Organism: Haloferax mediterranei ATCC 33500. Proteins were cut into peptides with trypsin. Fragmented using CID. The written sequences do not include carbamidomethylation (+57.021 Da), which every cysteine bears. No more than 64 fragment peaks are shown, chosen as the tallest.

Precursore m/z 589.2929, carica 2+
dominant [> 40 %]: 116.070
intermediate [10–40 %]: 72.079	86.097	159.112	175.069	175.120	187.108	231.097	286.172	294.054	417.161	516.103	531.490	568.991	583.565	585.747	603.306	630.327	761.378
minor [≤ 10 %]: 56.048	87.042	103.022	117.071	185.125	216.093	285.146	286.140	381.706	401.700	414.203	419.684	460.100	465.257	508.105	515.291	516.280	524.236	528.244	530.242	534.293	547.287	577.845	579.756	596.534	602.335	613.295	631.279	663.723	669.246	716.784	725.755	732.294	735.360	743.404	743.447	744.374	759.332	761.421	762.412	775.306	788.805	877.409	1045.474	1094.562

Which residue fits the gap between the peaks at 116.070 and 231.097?
The spacing comes out at 115.027. That corresponds to aspartate (D), residue mass 115.027.

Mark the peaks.
72.08 = imm. V, 86.10 = imm. L/I, 116.07 = y1, 117.07 = y1 isotope, 159.11 = a2, 187.11 = b2, 231.10 = y2, 286.17 = b3, 417.16 = y4, 516.28 = b5-H2O, 530.24 = y5, 534.29 = b5, 630.33 = b6-H2O, 743.40 = b7-H2O, 761.42 = b7, 1045.47 = b10-NH3

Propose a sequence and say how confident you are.
SVVFTNLADDP (99%)

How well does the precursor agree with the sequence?
The theoretical m/z is 589.2904, which gives an error of +4.2 ppm.